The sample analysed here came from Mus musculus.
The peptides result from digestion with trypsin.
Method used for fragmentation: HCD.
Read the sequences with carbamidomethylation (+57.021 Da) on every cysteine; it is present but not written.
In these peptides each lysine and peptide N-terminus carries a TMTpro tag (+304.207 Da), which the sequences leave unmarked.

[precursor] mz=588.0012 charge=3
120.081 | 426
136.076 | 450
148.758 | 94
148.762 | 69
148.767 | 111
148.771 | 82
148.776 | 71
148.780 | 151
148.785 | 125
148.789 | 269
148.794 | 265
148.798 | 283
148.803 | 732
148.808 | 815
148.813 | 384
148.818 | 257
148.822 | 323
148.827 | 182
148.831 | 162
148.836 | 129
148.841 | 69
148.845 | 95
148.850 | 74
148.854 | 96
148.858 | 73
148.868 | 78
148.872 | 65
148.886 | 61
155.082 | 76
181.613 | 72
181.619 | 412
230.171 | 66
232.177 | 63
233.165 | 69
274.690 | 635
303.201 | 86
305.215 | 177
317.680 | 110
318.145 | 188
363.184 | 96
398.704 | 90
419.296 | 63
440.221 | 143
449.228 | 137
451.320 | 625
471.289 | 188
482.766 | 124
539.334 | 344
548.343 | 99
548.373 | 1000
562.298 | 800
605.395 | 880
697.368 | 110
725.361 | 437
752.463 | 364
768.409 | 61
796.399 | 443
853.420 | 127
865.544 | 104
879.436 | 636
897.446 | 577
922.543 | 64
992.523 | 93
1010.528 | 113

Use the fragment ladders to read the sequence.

Precursor m/z 588.0012, charge 3+, neutral mass 1760.982 Da.

y ions in order from the C-terminus, measured from water plus a proton (19.018):
y1 451.320: +432.302 = K(+304.21)
y2 548.373: +97.053 = P
y3 605.395: +57.022 = G
y4 752.463: +147.068 = F
y5 865.544: +113.081 = L/I
The whole peptide (MH+) lies 896.45 above the last y ion, matching an unassigned stretch

Start at 1.007 (a proton) and follow the b series from the N-terminus:
b2 562.298: +561.291 = maybe C(+57.02) + P, or E + Q, after taking off the terminal +304.21; order not shown
b3 725.361: +163.063 = Y
b4 796.399: +71.038 = A
b5 897.446: +101.047 = T
b6 1010.528: +113.082 = L/I

Partial sequence: {561.291}YATLFGPK. Any L could be I.

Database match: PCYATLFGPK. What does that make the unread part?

561.291: (+304.21)-PC(+57.02), 561.291 by calculation
Peptide mass: 1760.978 Da (calculated).

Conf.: 99%
Explained peaks:
451.32 → y(1)
548.37 → y(2)
274.69 → y(2)^2
605.40 → y(3)
303.20 → y(3)^2
752.46 → y(4)
865.54 → y(5)
562.30 → b(2)
725.36 → b(3)
796.40 → b(4)
897.45 → b(5)
1010.53 → b(6)
879.44 → b(5)-18
992.52 → b(6)-18
697.37 → a(3)
768.41 → a(4)
155.08 → internal GP
120.08 → F immonium
136.08 → Y immonium
305.22 → whole tag